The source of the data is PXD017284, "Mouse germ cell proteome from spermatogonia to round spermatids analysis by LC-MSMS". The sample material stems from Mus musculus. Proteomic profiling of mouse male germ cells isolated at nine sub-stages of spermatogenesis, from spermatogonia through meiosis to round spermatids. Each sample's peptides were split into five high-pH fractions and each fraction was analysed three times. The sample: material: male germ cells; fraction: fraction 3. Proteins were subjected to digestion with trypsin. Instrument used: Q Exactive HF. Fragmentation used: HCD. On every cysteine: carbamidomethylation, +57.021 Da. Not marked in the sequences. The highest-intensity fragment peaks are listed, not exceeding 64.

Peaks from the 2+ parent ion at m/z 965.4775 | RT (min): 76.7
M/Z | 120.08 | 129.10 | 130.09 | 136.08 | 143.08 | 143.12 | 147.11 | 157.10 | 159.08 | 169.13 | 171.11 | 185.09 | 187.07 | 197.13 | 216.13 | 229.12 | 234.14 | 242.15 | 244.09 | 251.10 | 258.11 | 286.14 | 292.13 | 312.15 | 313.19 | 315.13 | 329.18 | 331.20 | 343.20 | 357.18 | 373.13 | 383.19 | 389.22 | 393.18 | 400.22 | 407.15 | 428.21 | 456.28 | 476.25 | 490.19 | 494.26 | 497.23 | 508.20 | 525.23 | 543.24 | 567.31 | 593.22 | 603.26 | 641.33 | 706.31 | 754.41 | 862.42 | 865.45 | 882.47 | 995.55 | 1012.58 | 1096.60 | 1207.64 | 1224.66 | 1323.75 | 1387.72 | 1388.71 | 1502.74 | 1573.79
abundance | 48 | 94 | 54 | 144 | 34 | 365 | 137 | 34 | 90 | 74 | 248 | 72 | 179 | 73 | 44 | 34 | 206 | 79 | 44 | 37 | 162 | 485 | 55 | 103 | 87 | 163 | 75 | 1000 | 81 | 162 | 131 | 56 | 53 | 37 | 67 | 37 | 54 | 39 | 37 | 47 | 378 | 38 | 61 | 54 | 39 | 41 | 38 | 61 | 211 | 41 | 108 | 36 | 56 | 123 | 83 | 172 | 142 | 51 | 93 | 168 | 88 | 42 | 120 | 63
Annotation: 120.08 = immonium F, 129.10 = y1-H2O, 130.09 = y1-NH3, 136.08 = immonium Y, 143.08 = AA internal, 143.12 = a2, 147.11 = y1, 157.10 = PS-CO internal, 159.08 = DA-CO internal, 171.11 = b2, 185.09 = PS internal, 187.07 = DA internal, 216.13 = y2-H2O, 229.12 = ID internal, 234.14 = y2, 242.15 = IQ internal, 258.11 = DAA internal, 286.14 = b3, 292.13 = YQ internal, 313.19 = y3-H2O, 329.18 = a4, 331.20 = y3, 343.20 = QTI internal, 357.18 = b4, 373.13 = DAAD internal, 389.22 = QIF internal, 393.18 = YQT internal, 400.22 = a5, 407.15 = DYQ internal, 428.21 = b5, 456.28 = TIQI internal, 476.25 = y4-H2O, 494.26 = y4, 525.23 = b6-H2O, 543.24 = b6, 641.33 = y5, 706.31 = b7, 754.41 = y6, 865.45 = y7-NH3, 882.47 = y7, 995.55 = y8, 1096.60 = y9, 1207.64 = y10-NH3, 1224.66 = y10, 1387.72 = y11, 1502.74 = y12, 1573.79 = y13
Top candidate: GIDAADYQTIQIFYPSK (0.99)
Mods: none | Elemental formula: C89H132N20O28 | Mass error: -6.0 ppm | Intensity explained: 83% | Cleavages seen: 15 of 16 | Source protein: Prolyl endopeptidase (Prep, Q9QUR6) | Location: 429-445